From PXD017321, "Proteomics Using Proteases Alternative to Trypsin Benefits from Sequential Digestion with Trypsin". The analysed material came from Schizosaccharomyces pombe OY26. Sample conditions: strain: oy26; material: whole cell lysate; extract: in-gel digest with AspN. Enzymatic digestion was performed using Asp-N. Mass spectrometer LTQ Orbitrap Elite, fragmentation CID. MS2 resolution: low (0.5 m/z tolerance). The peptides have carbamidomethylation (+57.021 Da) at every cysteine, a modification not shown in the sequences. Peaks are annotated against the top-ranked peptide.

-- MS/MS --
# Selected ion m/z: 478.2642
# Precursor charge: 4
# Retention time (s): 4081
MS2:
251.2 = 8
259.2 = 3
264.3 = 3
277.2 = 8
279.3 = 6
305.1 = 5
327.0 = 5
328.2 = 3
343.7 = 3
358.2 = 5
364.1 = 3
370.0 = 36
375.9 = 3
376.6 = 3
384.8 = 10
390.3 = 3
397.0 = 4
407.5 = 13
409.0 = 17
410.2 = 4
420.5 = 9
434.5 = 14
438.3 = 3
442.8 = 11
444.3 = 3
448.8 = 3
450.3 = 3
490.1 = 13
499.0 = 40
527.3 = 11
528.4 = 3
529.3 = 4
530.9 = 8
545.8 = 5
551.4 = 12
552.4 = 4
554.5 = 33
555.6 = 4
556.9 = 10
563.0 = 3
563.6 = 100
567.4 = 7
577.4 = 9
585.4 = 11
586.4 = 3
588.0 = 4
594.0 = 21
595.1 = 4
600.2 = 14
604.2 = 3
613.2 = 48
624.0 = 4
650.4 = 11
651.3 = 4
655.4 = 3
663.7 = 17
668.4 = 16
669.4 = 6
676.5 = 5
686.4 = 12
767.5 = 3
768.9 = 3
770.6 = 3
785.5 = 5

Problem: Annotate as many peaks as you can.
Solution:
| m/z | ion |
|---|---|
| 390.3 | y3 +NTR |
| 527.3 | y4 +H |
| 655.4 | y5 +K |
| 434.5 | y7²⁺ +VL |
| 499.0 | y8²⁺ +E |
| 563.6 | y9²⁺ +E |
| 613.2 | y10²⁺ +V |
| 409.0 | y10³⁺ |
| 663.7 | y11²⁺ +T |
| 442.8 | y11³⁺ |
| 556.9 | y14³⁺ +KTI |
| 585.4 | b5 |
| 686.4 | b6 +T |
| 785.5 | b7 +V |
| 554.5 | y9-H2O²⁺ |
| 668.4 | b6-H2O |
| 528.4 | y4 iso1 |
| 586.4 | b5 iso1 |

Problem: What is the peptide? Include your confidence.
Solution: (ac)-AEKTITVEEVLKHNTR
Probability correct: 99%

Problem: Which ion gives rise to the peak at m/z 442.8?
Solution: The annotation at m/z 442.8 is y11³⁺, which stands for the last 11 residues (TVEEVLKHNTR), charge 3+.

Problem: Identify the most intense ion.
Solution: Assignment for m/z 563.6: y9²⁺, i.e. the last 9 residues (EEVLKHNTR), charge 2+.

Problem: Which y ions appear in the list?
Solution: y3, y4, y5, y7, y8, y9, y10, y11 and y14.